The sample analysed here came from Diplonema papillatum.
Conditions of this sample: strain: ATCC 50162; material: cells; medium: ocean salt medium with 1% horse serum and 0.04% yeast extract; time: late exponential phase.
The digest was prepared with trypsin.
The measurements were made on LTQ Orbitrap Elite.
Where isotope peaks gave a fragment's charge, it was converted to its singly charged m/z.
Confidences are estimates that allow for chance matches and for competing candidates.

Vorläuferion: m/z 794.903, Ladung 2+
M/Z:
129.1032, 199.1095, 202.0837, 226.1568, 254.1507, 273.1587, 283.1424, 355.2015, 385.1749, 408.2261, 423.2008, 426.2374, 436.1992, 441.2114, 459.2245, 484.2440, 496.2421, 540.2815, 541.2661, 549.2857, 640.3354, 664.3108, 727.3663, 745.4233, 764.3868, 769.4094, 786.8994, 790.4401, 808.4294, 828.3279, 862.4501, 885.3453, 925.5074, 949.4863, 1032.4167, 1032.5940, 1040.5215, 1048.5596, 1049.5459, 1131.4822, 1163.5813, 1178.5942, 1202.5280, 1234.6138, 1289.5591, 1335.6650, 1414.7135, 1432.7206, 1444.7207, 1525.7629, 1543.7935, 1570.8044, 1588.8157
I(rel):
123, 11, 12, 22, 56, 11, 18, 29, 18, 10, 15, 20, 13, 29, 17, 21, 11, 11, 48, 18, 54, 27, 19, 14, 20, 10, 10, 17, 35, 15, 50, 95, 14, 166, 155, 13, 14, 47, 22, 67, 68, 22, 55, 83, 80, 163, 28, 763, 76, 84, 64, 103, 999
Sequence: [+57.0215]-VPTADVSVVDLTC[+57.0215]R
How sure: fairly high, 85%
Modified residues: carbamidomethylation on the N-terminus and carbamidomethylation on C13 | Molecular formula: C66H113N19O24S | Calculated mass: 1587.7927 Da | Share of listed intensity explained: 74% | Neutral mass: 1587.791 Da
Explained peaks:
* 129.1032 = a1
* 199.1095 = internal PT
* 226.1568 = a2
* 254.1507 = b2
* 355.2015 = b3
* 385.1749 = internal PTAD
* 408.2261 = b4-H2O
* 426.2374 = b4
* 436.1992 = y3
* 484.2440 = internal PTADV
* 541.2661 = b5
* 549.2857 = y4
* 640.3354 = b6
* 664.3108 = y5
* 727.3663 = b7
* 808.4294 = b8-H2O
* 862.4501 = y7
* 925.5074 = b9
* 949.4863 = y8
* 1040.5215 = b10
* 1048.5596 = y9
* 1163.5813 = y10
* 1234.6138 = y11
* 1335.6650 = y12
* 1414.7135 = b13
* 1432.7206 = y13
* 1588.8157 = p